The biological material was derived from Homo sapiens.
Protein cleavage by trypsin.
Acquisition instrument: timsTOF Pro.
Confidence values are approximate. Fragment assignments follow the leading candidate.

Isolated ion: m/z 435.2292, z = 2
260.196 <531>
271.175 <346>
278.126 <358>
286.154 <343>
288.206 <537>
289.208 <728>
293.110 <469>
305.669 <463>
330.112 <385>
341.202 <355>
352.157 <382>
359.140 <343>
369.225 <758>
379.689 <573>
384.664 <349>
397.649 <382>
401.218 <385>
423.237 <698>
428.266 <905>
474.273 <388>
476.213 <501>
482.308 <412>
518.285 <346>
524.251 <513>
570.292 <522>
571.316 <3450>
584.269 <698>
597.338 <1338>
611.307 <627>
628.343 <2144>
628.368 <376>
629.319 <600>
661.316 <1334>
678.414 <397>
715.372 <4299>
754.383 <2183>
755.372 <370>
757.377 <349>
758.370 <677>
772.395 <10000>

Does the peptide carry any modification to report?
No, none.

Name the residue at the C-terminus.
Arginine, R.

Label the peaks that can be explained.
  288.21 y2
  474.27 y4
  571.32 y5
  628.34 y6
  715.37 y7
  772.40 y8
  271.18 y2-NH3
  611.31 y6-NH3
  305.67 y6-H2O^2
  754.38 y8-H2O
  755.37 y8-NH3

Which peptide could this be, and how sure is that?
1) PGSGPGEIR - firm

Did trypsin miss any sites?
No site was missed.

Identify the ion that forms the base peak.
m/z 772.395 is identified as y8, representing the last 8 residues (GSGPGEIR), charge 1+.

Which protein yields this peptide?
Band 4.1-like protein 2 (EPB41L2, O43491), residues 716 to 724.